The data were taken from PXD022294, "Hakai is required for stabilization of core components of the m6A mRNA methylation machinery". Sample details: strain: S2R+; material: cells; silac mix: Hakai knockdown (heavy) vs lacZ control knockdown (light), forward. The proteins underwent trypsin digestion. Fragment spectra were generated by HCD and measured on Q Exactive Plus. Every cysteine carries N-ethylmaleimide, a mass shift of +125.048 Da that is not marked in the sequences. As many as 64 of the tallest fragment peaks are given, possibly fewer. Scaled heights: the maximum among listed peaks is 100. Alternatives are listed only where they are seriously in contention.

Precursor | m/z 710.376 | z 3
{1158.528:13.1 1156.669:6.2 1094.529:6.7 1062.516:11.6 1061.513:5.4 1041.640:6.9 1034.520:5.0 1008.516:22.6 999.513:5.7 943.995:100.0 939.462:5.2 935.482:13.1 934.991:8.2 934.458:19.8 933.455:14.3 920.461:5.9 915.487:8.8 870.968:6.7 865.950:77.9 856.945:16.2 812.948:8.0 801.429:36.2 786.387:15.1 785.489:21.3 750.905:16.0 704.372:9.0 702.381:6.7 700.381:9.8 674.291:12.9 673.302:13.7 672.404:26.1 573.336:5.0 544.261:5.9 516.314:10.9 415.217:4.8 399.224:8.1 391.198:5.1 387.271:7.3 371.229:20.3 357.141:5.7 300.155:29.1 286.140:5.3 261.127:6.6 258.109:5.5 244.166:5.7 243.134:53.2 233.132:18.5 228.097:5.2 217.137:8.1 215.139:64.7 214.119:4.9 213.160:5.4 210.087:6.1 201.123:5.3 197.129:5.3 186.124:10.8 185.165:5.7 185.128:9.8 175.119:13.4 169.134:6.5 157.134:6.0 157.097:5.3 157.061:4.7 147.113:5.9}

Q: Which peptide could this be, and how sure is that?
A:
1. LEGVETTNEDQKLGVEIVR | 99%

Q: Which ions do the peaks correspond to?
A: [(175.119, "y1 +R"), (387.271, "y3 +IV"), (516.314, "y4 +E"), (672.404, "y6 +GV"), (785.489, "y7 +L"), (1041.640, "y9 +QK"), (1156.669, "y10 +D"), (700.381, "y12++ +NE"), (750.905, "y13++ +T"), (801.429, "y14++ +T"), (865.950, "y15++ +E"), (915.487, "y16++ +V"), (943.995, "y17++ +G"), (1008.516, "y18++ +E"), (243.134, "b2 +LE"), (300.155, "b3 +G"), (399.224, "b4 +V"), (856.945, "y15-H2O++"), (934.991, "y17-H2O++"), (935.482, "y17-NH3++"), (999.513, "y18-H2O++"), (215.139, "a2"), (371.229, "a4"), (704.372, "p-H2O+++"), (157.097, "internal GV"), (185.165, "internal IV-CO"), (213.160, "internal IV"), (286.140, "internal EGV")]

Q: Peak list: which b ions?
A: b2, b3 and b4.